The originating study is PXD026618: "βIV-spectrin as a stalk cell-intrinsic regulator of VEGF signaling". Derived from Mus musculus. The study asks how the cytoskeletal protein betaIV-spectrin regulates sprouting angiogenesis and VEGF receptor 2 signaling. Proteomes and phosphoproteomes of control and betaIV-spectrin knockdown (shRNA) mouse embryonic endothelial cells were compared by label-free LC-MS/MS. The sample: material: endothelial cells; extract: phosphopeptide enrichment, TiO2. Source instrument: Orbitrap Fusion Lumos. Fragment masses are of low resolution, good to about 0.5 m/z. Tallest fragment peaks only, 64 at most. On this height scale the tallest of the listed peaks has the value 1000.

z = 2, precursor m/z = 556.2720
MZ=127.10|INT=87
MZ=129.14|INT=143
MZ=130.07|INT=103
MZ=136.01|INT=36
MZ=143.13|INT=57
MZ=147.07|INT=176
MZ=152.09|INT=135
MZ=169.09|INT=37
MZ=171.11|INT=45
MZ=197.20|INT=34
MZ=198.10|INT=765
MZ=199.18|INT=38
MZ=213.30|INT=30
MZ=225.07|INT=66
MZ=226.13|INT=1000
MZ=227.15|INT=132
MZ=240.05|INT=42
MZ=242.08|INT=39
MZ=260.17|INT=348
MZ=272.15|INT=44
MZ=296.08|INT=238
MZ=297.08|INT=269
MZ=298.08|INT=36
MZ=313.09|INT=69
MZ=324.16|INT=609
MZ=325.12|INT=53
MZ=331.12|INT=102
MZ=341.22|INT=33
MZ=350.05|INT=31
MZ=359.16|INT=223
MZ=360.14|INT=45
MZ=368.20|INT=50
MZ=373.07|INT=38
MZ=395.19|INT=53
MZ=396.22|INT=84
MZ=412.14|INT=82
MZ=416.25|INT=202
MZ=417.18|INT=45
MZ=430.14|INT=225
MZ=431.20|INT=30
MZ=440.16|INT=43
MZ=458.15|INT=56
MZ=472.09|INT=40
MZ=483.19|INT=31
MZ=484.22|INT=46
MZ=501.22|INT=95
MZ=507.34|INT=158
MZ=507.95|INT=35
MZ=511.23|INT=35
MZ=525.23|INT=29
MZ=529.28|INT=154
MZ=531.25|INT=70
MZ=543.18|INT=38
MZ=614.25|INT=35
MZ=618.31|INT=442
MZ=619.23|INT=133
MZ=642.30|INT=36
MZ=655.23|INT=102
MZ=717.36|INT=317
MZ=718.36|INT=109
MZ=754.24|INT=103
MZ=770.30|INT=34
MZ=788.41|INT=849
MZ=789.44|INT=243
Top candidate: S[+79.9663]GVAVSDGVIK (almost certain)
Mass error: -2.5 ppm
Intensity explained: 67%
Bond coverage: 8 of 10
From protein: Cofilin-1 (Cfl1, P18760)
Location: 3-13
Taxon: Mus musculus
Interpreted peaks:
b2-H3PO4: 127.10
y1-H2O: 129.14
y1: 147.07
b2: 225.07
b3-H3PO4: 226.13
y2: 260.17
a3: 296.08
b4-H3PO4: 297.08
b3: 324.16
y3-H2O: 341.22
y3 or y7²⁺: 359.16
b4: 395.19
b5-H3PO4: 396.22
y4: 416.25
y4 isotope: 417.18
b6-H3PO4: 483.19
precursor-H3PO4²⁺: 507.34
y5: 531.25
y6: 618.31
y6 isotope: 619.23
b8-H3PO4: 655.23
y7: 717.36
y7 isotope: 718.36
b9-H3PO4: 754.24
y8: 788.41
y8 isotope: 789.44